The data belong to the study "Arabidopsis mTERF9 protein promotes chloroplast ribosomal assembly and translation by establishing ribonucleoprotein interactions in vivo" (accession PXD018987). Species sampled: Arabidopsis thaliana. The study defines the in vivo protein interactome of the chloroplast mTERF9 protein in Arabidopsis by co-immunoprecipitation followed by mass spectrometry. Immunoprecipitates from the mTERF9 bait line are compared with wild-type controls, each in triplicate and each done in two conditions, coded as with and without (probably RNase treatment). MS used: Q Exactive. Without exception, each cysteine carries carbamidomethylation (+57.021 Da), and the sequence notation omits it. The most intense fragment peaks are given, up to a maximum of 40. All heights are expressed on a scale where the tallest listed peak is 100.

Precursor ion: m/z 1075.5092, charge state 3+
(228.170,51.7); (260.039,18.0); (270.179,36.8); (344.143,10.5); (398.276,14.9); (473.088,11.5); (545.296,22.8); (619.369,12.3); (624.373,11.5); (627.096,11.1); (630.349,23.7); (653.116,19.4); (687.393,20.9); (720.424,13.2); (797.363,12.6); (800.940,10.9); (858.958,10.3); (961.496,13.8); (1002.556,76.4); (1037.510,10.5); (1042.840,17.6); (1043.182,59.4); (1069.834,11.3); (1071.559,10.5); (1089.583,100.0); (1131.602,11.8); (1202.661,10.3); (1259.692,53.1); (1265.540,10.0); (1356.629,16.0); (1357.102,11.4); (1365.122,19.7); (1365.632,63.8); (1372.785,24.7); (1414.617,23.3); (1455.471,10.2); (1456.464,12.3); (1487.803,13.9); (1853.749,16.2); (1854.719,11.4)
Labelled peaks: 619.369 (y_5), 720.424 (y_6 +T), 1002.556 (y_9 +PNA), 1089.583 (y_10 +S), 545.296 (y_10++), 1202.661 (y_11 +I), 1259.692 (y_12 +G), 630.349 (y_12++), 1372.785 (y_13 +L), 1487.803 (y_14 +D), 800.940 (y_15++ +L), 270.179 (b_3 +GIV), 398.276 (b_4 +K), 624.373 (b_6 +PE), 1265.540 (b_11), 1071.559 (y_10-H2O), 1357.102 (y_24-NH3++), 1365.122 (y_25-H3PO4++), 1042.840 (parent-H3PO4+++), 1069.834 (parent-NH3+++), 228.170 (internal VK), 344.143 (internal DDL), 1043.182 (parent-H3PO4+++ 13C)
Top hit: GIVKPEES[Phospho]ETDEDDLDLGISPNATSEKKK (low, 55%); else GIVKPEESET[Phospho]DEDDLDLGISPNATSEKKK (low, 40%)
Protein's organism: Arabidopsis thaliana